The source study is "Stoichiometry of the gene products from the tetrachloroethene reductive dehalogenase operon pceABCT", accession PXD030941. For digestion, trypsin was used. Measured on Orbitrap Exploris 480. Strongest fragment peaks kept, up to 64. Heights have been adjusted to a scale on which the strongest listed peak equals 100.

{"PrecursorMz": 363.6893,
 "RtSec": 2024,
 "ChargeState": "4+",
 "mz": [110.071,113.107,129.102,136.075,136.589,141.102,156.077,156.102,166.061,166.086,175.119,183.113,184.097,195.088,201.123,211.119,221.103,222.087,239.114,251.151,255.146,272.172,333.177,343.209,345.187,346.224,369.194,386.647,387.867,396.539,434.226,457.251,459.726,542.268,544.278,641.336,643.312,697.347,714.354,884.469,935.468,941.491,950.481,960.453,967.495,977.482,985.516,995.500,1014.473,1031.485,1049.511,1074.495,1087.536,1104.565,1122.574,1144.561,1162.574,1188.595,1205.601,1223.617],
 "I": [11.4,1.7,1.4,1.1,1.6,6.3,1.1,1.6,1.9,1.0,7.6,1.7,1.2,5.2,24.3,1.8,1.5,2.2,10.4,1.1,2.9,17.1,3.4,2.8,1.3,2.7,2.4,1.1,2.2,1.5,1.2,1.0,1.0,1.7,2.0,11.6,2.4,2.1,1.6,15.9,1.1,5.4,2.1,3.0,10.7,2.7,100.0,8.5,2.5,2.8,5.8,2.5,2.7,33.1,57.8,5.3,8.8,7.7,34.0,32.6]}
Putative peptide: DLTHTSRPSNAPR - 99%
Calculated mass: 1450.7277 Da
Cleavages seen: 10 of 12
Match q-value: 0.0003
Assigned peaks:
110.071 → immonium H
136.589 → y2^2
175.119 → y1
201.123 → a2
211.119 → internal TH-CO
221.103 → internal TH-H2O
239.114 → internal TH
255.146 → y2-NH3
272.172 → y2
343.209 → y3
345.187 → internal TSR
434.226 → y8-NH3^2
457.251 → y4
544.278 → y5
641.336 → y6
884.469 → y8
977.482 → b9-H2O
985.516 → y9
1104.565 → y10-H2O
1122.574 → y10
1223.617 → y11